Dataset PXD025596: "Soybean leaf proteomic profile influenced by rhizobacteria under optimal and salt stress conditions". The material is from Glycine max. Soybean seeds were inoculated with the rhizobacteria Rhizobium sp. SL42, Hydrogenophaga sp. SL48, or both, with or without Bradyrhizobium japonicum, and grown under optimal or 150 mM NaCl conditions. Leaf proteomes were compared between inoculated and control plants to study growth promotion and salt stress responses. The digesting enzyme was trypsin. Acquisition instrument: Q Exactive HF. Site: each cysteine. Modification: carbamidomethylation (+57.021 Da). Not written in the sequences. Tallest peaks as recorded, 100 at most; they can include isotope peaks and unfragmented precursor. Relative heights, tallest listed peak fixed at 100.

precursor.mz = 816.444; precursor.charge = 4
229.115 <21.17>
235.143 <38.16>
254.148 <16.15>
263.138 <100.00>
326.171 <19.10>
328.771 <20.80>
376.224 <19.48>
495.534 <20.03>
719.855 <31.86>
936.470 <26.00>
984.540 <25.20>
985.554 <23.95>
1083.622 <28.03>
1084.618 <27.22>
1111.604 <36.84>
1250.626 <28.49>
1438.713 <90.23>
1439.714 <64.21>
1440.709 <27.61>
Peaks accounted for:
1111.604 y10+
1438.713 y13+ +PDD
719.855 y13++
263.138 b2+ +VY
376.224 b3+ +L
235.143 a2+
254.148 int(PGV)
326.171 int(PID)
1439.714 y13+ iso1
1440.709 y13+ iso2
Ranking:
1. VYLPIDPGVVLLDIAFVPDDPNHGFLLGTR 60%